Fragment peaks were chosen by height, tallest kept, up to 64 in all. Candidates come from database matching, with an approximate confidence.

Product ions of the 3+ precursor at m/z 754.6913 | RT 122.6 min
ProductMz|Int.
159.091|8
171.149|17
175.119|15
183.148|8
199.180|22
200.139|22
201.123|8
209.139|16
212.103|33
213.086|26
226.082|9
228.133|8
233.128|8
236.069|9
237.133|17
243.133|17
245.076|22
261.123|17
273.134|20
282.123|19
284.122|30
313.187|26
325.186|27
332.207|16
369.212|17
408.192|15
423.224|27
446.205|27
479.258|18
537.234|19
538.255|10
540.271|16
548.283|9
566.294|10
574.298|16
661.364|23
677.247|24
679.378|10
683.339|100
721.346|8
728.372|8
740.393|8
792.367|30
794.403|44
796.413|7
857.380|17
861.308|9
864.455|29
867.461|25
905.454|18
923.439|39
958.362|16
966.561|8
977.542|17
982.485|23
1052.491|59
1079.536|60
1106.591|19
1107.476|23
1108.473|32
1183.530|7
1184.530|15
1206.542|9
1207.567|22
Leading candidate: HVLESIDEEMPDALPYFEK
Probability: 99%
Modifications: none
Molecular formula: C102H152N22O34S
Calculated monoisotopic mass: 2261.0562 Da
Explained intensity: 53%
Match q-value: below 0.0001
Organism: Mytilus edulis
Residues whose order the peaks leave open: H1-V2, L3-E4, P15-Y16, F17-K19
Peak annotations: y3 = 423.224, y5 = 683.339, y6 = 796.413, y7 = 867.461, y8 = 982.485, y9 = 1079.536, y9^2 = 540.271, b2 = 237.133, b4 = 479.258, b5 = 566.294, b6 = 679.378, b7 = 794.403, b8 = 923.439, b9 = 1052.491, b10 = 1183.530, b3-H2O = 332.207, b5-H2O = 548.283, b6-H2O = 661.364, a2 = 209.139, int SI = 201.123, int PD = 213.086, int PY-CO = 233.128, int LE = 243.133, int DE = 245.076, int PY = 261.123, int PDA = 284.122, int PYF = 408.192, int PYFE = 537.234

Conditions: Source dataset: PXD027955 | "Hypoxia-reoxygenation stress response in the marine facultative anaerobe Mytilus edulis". Origin (species): Mytilus edulis. Conditions of this sample: material: digestive gland mitochondria; extract: phosphoprotein enrichment; treatment: hypoxia-reoxygenation (10 min anoxia, 15 min reoxygenation). Proteolysis: trypsin. MS/MS acquired on Q Exactive.